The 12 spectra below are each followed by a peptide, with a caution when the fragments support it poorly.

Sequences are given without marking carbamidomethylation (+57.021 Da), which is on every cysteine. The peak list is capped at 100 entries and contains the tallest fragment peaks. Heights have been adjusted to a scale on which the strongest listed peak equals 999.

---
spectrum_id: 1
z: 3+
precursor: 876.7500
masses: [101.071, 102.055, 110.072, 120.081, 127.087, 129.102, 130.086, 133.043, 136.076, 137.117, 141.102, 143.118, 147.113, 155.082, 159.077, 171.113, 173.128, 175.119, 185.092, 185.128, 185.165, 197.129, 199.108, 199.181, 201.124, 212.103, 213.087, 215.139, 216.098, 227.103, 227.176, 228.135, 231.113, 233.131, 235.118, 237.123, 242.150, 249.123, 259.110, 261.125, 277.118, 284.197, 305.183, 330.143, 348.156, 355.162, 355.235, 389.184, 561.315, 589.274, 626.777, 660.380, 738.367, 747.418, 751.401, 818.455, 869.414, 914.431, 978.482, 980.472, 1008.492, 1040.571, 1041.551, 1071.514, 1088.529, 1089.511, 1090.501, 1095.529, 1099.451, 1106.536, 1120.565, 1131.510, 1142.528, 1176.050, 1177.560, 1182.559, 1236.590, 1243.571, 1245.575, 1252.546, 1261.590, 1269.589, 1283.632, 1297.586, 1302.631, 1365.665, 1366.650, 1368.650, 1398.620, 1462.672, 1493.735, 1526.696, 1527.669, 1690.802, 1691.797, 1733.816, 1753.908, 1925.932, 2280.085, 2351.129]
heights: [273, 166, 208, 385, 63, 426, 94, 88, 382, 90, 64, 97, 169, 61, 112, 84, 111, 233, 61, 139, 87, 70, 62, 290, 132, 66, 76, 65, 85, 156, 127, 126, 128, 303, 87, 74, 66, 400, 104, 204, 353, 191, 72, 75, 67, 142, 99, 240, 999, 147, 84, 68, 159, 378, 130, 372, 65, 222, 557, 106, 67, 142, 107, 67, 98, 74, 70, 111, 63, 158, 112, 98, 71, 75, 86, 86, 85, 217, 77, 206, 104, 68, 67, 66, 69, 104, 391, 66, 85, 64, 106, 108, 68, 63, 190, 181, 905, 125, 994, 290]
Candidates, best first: {"EFAPEQPHPDIPYQCASVPFAAR picked at isotope +1": "99%"}
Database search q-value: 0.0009
Order taken from the database: E1-F2, P4-Q6, P7-H8, P9-I11, P19-A22
Peak identities: y1 (175.12) | y5 (561.32) | y6 (660.38) | y7 (747.42) | y8 (818.46) | y9 (978.48) | y10 (1106.54) | y11 (1269.59) | y12 (1366.65) | y15 (1691.80) | y17 (1925.93) | y20 (2280.09) | y21 (2351.13) | y21++ (1176.05) | b2 (277.12) | b3 (348.16) | b11 (1261.59) | y10-H2O (1088.53) | y10-NH3 (1089.51) | b2-H2O (259.11) | b3-H2O (330.14) | b11-H2O (1243.57) | b21-H2O++ (1182.56) | a1 (102.06) | a2 (249.12) | internal-AS (159.08) | internal-PD-CO (185.09) | internal-VP (197.13) | internal-PE-CO (199.11) | internal-PD (213.09) | internal-PE (227.10) | internal-PH (235.12) | internal-PY (261.13) | internal-PEQ (355.16) | internal-PYQ (389.18) | internal-PEQPH (589.27) | Imm-Q (101.07) | Imm-H (110.07) | Imm-F (120.08) | Imm-C(cam) (133.04) | Imm-Y (136.08)

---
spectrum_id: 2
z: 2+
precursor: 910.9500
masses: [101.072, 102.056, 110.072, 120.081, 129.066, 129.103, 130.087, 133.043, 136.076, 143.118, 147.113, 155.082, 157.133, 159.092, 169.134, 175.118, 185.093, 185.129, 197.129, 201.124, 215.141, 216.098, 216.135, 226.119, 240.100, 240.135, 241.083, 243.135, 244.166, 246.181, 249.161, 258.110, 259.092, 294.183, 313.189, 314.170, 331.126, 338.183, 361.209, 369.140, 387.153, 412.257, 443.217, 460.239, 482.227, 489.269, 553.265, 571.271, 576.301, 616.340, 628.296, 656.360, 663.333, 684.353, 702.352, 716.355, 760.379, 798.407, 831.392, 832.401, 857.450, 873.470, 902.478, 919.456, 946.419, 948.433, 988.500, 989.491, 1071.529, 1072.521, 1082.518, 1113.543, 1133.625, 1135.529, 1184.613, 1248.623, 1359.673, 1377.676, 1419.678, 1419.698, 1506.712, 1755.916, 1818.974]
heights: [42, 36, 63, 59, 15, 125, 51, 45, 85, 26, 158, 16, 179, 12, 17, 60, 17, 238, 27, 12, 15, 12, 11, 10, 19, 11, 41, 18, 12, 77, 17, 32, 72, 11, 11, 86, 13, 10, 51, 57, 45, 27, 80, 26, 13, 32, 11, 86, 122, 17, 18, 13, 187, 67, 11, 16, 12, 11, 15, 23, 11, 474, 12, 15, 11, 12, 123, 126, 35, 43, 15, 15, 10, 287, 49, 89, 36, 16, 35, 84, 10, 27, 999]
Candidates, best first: {"ALEEQLM(ox)DPLSSQDVK picked at isotope +2": "99%"}
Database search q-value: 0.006
Taxon: Gallus gallus
Order taken from the database: A1-L2, P9-L10
Peak identities: y1 (147.11) | y2 (246.18) | y3 (361.21) | y4 (489.27) | y5 (576.30) | y6 (663.33) | y8 (873.47) | y9 (988.50) | y10 (1135.53) | y11 (1248.62) | b2 (185.13) | b3 (314.17) | b4 (443.22) | b5 (571.27) | b6 (684.35) | b7 (831.39) | b8 (946.42) | y1-H2O (129.10) | y1-NH3 (130.09) | y10-CH4SO (1071.53) | y11-CH4SO (1184.61) | b5-H2O (553.27) | a2 (157.13) | a6 (656.36) | internal-LS (201.12) | internal-LE-CO (215.14) | internal-SQ (216.10) | internal-EQ-H2O (240.10) | internal-EE-H2O (241.08) | internal-LE (243.14) | internal-EQ (258.11) | internal-EE (259.09) | internal-SQD (331.13) | internal-EEQ-H2O (369.14) | internal-EEQ (387.15) | internal-PLSSQD (628.30) | Imm-Q (101.07) | Imm-E (102.06) | b7 iso1 (832.40)

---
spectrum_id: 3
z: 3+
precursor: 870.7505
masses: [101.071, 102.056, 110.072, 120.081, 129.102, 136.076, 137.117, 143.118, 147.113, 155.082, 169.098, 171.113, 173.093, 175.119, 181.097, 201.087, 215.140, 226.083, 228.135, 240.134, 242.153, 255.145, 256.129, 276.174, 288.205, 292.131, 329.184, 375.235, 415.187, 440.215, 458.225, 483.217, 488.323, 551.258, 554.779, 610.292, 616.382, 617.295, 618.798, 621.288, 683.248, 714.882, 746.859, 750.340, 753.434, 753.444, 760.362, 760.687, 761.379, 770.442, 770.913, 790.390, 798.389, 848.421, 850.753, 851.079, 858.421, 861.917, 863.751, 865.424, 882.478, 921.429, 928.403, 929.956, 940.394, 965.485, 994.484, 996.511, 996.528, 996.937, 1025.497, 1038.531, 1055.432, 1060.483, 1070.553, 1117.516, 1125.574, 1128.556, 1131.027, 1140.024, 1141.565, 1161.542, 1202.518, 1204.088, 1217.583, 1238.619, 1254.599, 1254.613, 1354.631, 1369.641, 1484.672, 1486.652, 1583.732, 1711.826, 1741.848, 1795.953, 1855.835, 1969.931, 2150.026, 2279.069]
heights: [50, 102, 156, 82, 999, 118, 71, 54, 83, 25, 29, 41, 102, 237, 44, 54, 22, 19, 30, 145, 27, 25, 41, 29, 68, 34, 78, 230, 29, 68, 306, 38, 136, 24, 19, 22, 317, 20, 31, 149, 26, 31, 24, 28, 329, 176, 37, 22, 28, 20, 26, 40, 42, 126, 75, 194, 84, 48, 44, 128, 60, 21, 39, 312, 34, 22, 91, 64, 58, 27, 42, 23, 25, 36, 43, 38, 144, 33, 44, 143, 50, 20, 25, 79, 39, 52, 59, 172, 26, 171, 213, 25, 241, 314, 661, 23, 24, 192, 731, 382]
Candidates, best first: {"AEKEYQFKVDDEENEHQLSLR picked at isotope +3": "60%", "AEKEYQ(deam)FKVDDEENEHQLSLR picked at isotope +2": "40%"}
Deamidation and a 13C precursor both add about 1 Da.
Peak identities, assuming the first: y1 (175.12) | y2 (288.21) | y3 (375.24) | y4 (488.32) | y5 (616.38) | y6 (753.43) | y7 (882.48) | y8 (996.53) | y9 (1125.57) | y10 (1254.61) | y11 (1369.64) | y12 (1484.67) | y13 (1583.73) | y14 (1711.83) | y15++ (929.96) | y17 (2150.03) | y18 (2279.07) | y18++ (1140.02) | y18+++ (760.36) | y19++ (1204.09) | b2 (201.09) | b3 (329.18) | b4 (458.23) | b5 (621.29) | b10 (1238.62) | b17++ (1060.48) | y9-NH3++ (554.78) | y10-H2O++ (618.80) | y15-NH3++ (921.43) | y16-NH3 (1969.93) | y18-H2O++ (1131.03) | b4-H2O (440.22) | a2 (173.09) | precursor-H2O+++ (863.75) | internal-QL (242.15) | internal-FK (276.17) | internal-YQ (292.13) | Imm-Q (101.07) | Imm-E (102.06) | Imm-H (110.07) | Imm-F (120.08) | Imm-Y (136.08)

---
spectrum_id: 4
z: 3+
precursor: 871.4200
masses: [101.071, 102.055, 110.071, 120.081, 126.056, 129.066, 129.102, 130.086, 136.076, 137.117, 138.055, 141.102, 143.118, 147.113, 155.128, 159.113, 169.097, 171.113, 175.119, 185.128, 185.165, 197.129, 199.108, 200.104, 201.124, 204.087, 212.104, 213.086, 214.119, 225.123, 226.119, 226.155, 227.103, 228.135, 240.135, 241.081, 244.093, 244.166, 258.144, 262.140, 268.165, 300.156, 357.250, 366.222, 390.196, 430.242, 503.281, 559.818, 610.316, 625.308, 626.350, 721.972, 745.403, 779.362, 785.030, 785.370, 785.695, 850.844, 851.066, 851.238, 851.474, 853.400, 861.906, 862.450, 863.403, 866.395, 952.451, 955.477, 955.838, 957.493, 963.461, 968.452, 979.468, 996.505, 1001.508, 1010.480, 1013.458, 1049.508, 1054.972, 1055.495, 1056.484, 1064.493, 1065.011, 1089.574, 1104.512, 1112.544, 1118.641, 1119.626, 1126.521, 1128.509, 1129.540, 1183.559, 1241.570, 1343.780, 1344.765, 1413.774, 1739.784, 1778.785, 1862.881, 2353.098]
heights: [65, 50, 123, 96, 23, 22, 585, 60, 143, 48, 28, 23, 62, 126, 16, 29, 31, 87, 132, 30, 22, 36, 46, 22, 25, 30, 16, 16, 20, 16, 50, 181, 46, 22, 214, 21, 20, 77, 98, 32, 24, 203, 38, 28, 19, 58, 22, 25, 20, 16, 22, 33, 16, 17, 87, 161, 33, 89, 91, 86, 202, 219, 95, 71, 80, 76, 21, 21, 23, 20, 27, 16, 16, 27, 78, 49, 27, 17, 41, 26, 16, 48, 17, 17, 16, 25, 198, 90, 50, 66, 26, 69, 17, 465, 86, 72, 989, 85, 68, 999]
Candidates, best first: {"KEPETYGTGSREEQWSLEIQDK picked at isotope +2": "90%"}
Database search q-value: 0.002
Taxon: Gallus gallus
Order taken from the database: E4-Y6, G7-W15, L17-E18
Peak identities: y1 (147.11) | y2 (262.14) | y3 (390.20) | y4 (503.28) | y6 (745.40) | y16 (1862.88) | y19++ (1128.51) | y20 (2353.10) | y20+++ (785.03) | y21++ (1241.57) | b2 (258.14) | b15 (1778.79) | y1-H2O (129.10) | y1-NH3 (130.09) | y8-NH3 (1001.51) | y9-NH3 (1129.54) | y18-NH3++ (1055.50) | b2-H2O (240.14) | b3-H2O++ (169.10) | Imm-Q (101.07) | Imm-E (102.06) | Imm-Y (136.08) | y20+++ iso1 (785.37)

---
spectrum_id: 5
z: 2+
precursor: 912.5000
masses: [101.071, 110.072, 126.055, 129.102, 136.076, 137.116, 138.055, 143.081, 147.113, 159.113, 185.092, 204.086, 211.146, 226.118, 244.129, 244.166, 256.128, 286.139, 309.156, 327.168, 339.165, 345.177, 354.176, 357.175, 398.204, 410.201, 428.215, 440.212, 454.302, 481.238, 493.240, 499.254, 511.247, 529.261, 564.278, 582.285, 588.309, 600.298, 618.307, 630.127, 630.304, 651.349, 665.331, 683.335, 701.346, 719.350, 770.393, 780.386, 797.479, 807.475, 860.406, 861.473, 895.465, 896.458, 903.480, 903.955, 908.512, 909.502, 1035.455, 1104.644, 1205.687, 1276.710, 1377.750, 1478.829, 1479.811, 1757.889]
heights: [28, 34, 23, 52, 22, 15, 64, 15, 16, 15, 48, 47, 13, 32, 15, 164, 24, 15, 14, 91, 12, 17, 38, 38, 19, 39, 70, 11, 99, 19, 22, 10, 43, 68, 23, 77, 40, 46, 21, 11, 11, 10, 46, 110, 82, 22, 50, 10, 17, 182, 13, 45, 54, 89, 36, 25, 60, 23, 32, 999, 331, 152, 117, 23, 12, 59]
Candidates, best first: {"AATTTTATPVTPQQPIPK picked at isotope +1": "99%"}
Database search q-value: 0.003
Taxon: Gallus gallus
Order taken from the database: P9-V10, P12-Q14, P15-I16
Peak identities: y1 (147.11) | y2 (244.17) | y4 (454.30) | y7 (807.48) | y8 (908.51) | y10 (1104.64) | y11 (1205.69) | y12 (1276.71) | y13 (1377.75) | y14 (1478.83) | b2 (143.08) | b3 (244.13) | b4 (345.18) | b7 (618.31) | b8 (719.35) | y1-H2O (129.10) | b3-H2O (226.12) | b4-H2O (327.17) | b5-H2O (428.22) | b6-H2O (529.26) | b7-H2O (600.30) | b8-H2O (701.35) | precursor-NH3++ (903.48) | internal-PI (211.15) | internal-PQQ (354.18) | internal-PVTPQQ (651.35) | Imm-Q (101.07)

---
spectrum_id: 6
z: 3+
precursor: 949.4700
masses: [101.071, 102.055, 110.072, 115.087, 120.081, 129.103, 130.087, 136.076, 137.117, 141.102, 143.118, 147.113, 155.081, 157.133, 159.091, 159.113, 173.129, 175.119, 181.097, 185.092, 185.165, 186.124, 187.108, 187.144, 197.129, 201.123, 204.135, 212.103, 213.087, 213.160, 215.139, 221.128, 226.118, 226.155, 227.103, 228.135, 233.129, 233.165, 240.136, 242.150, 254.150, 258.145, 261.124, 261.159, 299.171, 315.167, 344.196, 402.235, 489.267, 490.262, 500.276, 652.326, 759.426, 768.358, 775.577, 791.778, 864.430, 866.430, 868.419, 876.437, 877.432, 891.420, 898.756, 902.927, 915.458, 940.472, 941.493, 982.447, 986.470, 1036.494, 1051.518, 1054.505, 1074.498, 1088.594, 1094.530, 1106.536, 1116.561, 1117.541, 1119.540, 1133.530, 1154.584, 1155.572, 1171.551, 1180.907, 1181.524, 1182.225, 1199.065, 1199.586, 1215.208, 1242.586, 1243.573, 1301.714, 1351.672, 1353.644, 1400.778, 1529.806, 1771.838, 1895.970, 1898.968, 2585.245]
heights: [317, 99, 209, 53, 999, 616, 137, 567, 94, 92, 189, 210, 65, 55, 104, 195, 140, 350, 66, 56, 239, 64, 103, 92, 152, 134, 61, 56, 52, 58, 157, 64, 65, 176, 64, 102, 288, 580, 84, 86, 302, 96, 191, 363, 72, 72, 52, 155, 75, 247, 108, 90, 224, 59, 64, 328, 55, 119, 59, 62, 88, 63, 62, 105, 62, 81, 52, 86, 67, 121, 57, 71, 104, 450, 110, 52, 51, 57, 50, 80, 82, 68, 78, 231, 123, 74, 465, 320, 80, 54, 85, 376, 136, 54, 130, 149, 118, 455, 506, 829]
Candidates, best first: {"FLTSPVMVHMDHVSAVLDVDYSPTGK picked at isotope +1": "90%"}
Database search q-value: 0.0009
Taxon: Gallus gallus
Order taken from the database: F1-L2, P5-V13, S14-V16, L17-D18, V19-D20, P23-T24
Peak identities: y1 (147.11) | y2 (204.14) | y4 (402.24) | y5 (489.27) | y6 (652.33) | y8 (866.43) | y10 (1094.53) | y13 (1351.67) | y22++ (1199.07) | y23++ (1242.59) | y24 (2585.25) | b2 (261.16) | b16++ (876.44) | y1-H2O (129.10) | y1-NH3 (130.09) | y2-H2O (186.12) | y2-NH3 (187.11) | b3-H2O (344.20) | a2 (233.17) | internal-VSA-H2O (240.14) | internal-VSA (258.15) | Imm-H (110.07) | Imm-F (120.08) | Imm-Y (136.08)

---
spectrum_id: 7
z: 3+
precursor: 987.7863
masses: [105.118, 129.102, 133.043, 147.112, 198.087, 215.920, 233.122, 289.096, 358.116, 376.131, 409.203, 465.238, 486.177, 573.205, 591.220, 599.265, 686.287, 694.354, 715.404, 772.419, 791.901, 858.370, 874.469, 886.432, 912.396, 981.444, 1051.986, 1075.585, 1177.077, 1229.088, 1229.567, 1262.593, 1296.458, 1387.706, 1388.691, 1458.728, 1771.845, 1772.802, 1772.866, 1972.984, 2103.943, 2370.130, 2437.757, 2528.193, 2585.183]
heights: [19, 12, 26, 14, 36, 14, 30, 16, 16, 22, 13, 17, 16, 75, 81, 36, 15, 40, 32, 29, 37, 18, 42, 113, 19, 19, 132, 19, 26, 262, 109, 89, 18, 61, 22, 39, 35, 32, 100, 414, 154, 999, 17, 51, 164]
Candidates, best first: {"GSACGASPAVSEDPTDAPTDSSKPAEEAKK picked at isotope +1": "90%"}
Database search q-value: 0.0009
Taxon: Gallus gallus
Order taken from the database: G1-C4, P8-V10, S11-D13, P14-D16, P18-K23, P24-K29
Peak identities: y1 (147.11) | y7 (772.42) | y13 (1387.71) | y13++ (694.35) | y14 (1458.73) | y17 (1771.85) | y17++ (886.43) | y20++ (1051.99) | y23 (2370.13) | y24++ (1229.09) | y25 (2528.19) | y26 (2585.18) | b4 (376.13) | b7 (591.22) | b10 (858.37) | y1-H2O (129.10) | y23-NH3++ (1177.08) | b3-H2O (198.09) | b4-H2O (358.12) | b6-H2O (486.18) | b7-H2O (573.21) | precursor-H2O+++ (981.44) | internal-ACG (289.10) | internal-PAVSED (599.27) | Imm-C(cam) (133.04)

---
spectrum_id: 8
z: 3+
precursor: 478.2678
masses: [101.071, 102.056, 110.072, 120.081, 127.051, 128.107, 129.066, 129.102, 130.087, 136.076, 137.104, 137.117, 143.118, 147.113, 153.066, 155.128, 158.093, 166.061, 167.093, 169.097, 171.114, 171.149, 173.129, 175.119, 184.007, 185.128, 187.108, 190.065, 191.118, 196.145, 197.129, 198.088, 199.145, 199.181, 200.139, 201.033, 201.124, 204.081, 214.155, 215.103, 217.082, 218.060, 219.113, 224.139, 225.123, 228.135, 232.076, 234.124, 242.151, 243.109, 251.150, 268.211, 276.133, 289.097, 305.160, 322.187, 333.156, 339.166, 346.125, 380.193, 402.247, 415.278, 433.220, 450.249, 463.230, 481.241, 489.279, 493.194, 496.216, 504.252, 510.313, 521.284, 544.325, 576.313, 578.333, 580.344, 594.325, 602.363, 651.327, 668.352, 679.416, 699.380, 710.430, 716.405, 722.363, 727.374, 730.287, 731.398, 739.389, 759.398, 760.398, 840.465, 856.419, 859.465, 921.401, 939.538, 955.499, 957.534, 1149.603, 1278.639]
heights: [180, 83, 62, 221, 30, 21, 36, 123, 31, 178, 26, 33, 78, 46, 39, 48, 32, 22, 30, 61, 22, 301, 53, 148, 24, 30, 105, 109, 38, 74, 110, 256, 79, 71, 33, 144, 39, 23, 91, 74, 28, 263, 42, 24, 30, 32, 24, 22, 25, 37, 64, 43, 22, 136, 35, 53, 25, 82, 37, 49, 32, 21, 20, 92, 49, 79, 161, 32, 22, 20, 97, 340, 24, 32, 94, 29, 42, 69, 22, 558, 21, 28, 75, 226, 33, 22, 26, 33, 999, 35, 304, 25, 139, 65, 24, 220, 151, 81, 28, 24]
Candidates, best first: {"IHETIESINQLK(+8)": "90%"}
Mass error: +0.2 ppm
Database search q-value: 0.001
Order taken from the database: I1-H2, S7-I8, N9-Q10
Peak identities: y1 (155.13) | y2 (268.21) | y4 (510.31) | y6 (710.43) | b2 (251.15) | b3 (380.19) | b4 (481.24) | b5 (594.33) | y1-H2O (137.12) | b4-H2O (463.23) | b5-H2O (576.31) | Imm-Q (101.07) | Imm-E (102.06) | Imm-H (110.07)

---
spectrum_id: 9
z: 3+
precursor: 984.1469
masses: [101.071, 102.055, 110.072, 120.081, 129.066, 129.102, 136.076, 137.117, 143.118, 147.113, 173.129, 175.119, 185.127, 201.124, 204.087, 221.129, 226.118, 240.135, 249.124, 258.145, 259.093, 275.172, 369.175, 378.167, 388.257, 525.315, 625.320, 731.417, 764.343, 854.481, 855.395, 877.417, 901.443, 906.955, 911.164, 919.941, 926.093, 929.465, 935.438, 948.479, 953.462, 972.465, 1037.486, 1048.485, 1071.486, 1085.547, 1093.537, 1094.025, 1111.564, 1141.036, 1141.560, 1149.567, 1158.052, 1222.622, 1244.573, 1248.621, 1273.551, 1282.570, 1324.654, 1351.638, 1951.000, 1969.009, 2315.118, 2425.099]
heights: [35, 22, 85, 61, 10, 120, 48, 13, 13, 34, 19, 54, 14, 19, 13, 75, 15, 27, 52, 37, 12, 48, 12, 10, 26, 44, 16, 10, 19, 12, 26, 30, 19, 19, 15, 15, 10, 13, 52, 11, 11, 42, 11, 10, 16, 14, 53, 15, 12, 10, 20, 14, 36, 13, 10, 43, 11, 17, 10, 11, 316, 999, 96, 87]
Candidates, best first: {"TFEEKEIESHLESAAHQETLDHIQK picked at isotope +1": "99%"}
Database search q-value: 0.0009
Taxon: Gallus gallus
Order taken from the database: T1-F2, E4-K5, S9-A15, Q17-E18, T19-D21
Peak identities: y1 (147.11) | y2 (275.17) | y3 (388.26) | y4 (525.32) | y7 (854.48) | y9 (1111.56) | y10 (1248.62) | y17++ (972.47) | y19++ (1093.54) | y20 (2315.12) | y20++ (1158.05) | b2 (249.12) | b3 (378.17) | b6 (764.34) | b7 (877.42) | b16++ (919.94) | b18++ (1048.49) | b21 (2425.10) | y1-H2O (129.10) | y2-NH3 (258.15) | y20-NH3++ (1149.57) | a2 (221.13) | Imm-Q (101.07) | Imm-E (102.06) | Imm-H (110.07) | Imm-F (120.08)

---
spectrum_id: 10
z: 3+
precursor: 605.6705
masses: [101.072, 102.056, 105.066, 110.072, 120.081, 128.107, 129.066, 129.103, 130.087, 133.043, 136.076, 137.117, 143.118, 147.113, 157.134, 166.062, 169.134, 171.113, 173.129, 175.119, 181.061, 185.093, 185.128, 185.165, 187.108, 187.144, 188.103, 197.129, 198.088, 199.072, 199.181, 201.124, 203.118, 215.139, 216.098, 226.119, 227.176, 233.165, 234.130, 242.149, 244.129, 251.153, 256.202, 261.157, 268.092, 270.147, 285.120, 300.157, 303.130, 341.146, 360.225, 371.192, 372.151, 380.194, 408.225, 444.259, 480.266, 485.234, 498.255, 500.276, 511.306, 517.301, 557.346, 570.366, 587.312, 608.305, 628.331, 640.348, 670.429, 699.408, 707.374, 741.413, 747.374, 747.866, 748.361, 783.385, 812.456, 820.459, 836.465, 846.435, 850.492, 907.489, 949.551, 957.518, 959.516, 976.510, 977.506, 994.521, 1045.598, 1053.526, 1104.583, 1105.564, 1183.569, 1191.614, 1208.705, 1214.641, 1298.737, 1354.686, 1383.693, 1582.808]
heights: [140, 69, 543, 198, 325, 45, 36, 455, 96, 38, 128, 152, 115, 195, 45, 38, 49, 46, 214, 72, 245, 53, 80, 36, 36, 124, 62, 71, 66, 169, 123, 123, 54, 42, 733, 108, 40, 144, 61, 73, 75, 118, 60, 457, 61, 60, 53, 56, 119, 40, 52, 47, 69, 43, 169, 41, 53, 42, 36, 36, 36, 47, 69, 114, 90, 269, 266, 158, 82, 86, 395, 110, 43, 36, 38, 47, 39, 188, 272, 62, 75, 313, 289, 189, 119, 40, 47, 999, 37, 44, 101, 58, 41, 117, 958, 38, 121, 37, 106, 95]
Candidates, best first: {"DK(+8)VNK(+8)PTGFALGSIEGR(+10)": "80%"}
Peak identities: y1 (185.13) | y2 (242.15) | y3 (371.19) | y6 (628.33) | y7 (741.41) | y8 (812.46) | y9 (959.52) | y9++ (480.27) | y12 (1214.64) | y16++ (850.49) | b2-H2O (234.13) | Imm-E (102.06) | Imm-F (120.08)

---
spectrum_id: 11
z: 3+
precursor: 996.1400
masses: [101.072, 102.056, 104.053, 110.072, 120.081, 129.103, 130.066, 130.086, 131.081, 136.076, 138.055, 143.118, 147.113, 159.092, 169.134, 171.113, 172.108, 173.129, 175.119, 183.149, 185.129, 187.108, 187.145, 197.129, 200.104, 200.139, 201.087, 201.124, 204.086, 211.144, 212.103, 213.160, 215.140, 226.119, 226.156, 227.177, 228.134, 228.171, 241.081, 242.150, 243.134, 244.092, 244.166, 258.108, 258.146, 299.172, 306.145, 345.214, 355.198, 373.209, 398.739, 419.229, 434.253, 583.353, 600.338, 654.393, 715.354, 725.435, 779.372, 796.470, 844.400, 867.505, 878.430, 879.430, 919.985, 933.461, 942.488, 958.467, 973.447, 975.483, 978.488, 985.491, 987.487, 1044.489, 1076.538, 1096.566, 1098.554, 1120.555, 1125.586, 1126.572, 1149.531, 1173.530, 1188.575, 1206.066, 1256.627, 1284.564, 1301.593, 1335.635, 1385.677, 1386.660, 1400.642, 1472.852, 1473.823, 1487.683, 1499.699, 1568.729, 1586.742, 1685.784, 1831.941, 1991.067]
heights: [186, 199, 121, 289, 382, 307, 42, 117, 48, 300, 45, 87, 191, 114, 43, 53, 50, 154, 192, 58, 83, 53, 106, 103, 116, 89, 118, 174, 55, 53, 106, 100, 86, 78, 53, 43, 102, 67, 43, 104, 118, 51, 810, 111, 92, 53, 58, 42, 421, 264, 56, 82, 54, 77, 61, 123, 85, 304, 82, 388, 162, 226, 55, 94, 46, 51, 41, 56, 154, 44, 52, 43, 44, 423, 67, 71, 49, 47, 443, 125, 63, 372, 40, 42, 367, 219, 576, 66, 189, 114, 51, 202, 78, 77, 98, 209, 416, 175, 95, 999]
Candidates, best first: {"RLEALAAAAEEMENSVQEAEEN(deam)NIEPK": "90%", "RLEALAAAAEEMENSVQEAEENN(deam)IEPK": "5%"}
These differ only in where the modification sits.
Mass error: +3.6 ppm
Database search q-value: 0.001
Taxon: Gallus gallus
Order taken from the database: R1-L5, N23-I24
Peak identities, assuming the first: y1 (147.11) | y2 (244.17) | y3 (373.21) | y3++ (187.11) | y5 (600.34) | y6 (715.35) | y7 (844.40) | y8 (973.45) | y9 (1044.49) | y10 (1173.53) | y11 (1301.59) | y12 (1400.64) | y13 (1487.68) | b5 (583.35) | b6 (654.39) | b7 (725.44) | b8 (796.47) | b8++ (398.74) | b9 (867.51) | b9++ (434.25) | b11 (1125.59) | b12 (1256.63) | b13 (1385.68) | b14 (1499.70) | b15 (1586.74) | b16 (1685.78) | y1-H2O (129.10) | y1-NH3 (130.09) | y2-H2O (226.16) | y3-H2O (355.20) | y11-NH3 (1284.56) | b15-H2O (1568.73) | internal-AL (185.13) | internal-VQ-CO (200.14) | internal-EA (201.09) | internal-LE-CO (215.14) | internal-VQ (228.13) | internal-LE (243.13) | internal-EN (244.09) | internal-QE (258.11) | Imm-Q (101.07) | Imm-E (102.06) | Imm-M (104.05)

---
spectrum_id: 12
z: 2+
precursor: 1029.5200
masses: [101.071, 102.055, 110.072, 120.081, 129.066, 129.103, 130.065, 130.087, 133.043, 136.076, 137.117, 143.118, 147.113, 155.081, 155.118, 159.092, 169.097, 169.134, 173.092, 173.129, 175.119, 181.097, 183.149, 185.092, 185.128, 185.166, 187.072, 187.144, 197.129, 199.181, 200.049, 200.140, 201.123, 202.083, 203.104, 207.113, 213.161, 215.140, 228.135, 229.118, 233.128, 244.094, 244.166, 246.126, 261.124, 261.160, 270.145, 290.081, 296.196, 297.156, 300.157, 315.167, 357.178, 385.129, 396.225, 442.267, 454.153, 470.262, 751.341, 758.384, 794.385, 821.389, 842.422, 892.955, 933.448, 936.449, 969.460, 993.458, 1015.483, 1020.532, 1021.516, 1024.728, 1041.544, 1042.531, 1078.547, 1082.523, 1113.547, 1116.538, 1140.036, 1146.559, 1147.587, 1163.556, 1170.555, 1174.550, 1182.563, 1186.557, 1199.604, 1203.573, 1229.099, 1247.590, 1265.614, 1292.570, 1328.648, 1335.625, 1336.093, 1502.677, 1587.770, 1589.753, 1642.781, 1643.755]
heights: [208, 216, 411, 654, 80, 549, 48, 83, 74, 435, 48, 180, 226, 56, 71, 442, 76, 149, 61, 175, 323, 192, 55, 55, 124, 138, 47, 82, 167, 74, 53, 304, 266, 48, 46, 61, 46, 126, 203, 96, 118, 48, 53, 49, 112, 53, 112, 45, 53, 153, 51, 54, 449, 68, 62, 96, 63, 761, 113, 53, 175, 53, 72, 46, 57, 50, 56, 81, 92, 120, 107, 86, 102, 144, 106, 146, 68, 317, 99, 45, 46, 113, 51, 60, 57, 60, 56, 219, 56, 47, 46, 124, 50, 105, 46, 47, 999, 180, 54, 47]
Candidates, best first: {"DLAGIPVVEDLSTTGSPEEK picked at isotope +1": "70%"}
Peak identities: y1 (147.11) | y11 (1163.56) | y12 (1292.57) | y15 (1587.77) | y15++ (794.39) | b2 (229.12) | b3 (300.16) | b4 (357.18) | b5 (470.26) | y1-H2O (129.10) | y1-NH3 (130.09) | y16-NH3++ (842.42) | a2 (201.12) | a5 (442.27) | internal-PVV (296.20) | Imm-E (102.06)

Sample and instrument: The biological source of the sample is Gallus gallus. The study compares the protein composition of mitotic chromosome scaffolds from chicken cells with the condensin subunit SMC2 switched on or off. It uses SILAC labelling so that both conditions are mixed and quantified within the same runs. Digestion of the proteins employed trypsin. Data acquired on LTQ Orbitrap Velos.